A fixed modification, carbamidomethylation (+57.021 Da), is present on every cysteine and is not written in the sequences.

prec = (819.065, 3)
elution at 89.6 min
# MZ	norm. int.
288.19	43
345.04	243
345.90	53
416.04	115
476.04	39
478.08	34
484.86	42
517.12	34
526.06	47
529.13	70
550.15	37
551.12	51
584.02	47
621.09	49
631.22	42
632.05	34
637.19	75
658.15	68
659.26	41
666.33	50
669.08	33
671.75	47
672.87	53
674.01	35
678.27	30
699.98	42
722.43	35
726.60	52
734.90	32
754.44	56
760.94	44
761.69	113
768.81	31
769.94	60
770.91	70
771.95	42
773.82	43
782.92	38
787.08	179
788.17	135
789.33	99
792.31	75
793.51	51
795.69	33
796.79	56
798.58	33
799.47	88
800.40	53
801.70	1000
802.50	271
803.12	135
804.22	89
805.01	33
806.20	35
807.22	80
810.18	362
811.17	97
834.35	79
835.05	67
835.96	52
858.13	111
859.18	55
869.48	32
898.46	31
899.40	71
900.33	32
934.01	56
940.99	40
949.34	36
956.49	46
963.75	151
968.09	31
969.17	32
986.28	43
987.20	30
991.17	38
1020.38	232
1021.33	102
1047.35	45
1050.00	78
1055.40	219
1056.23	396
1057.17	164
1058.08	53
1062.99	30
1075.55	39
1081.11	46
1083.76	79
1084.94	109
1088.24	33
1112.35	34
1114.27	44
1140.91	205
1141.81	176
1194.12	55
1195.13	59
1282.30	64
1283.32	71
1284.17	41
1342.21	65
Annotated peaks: 345.04 y3, 416.04 y4, 658.15 y6, 858.13 y8, 986.28 y9, 1114.27 y11, 761.69 y14++, 672.87 b6, 934.01 b8, 1081.11 b9, 799.47 b14++, 963.75 b17++, 1020.38 b18++, 1056.23 b19++, 1084.94 b20++, 1140.91 b21++, 787.08 b7 or y7, 859.18 y8 isotope, 987.20 y9 isotope
Suggested sequence: EEVGEENFFLFGAQAEEIAGLR
Confidence in the match: secure
Monoisotopic mass: 2454.1703 Da; Backbone bonds with an ion: 12 of 21; Precursor neutral mass: 2454.173 Da

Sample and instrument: Protein cleavage by trypsin. Peptides were fragmented with CID. Fragment masses are of low resolution, good to about 0.5 m/z.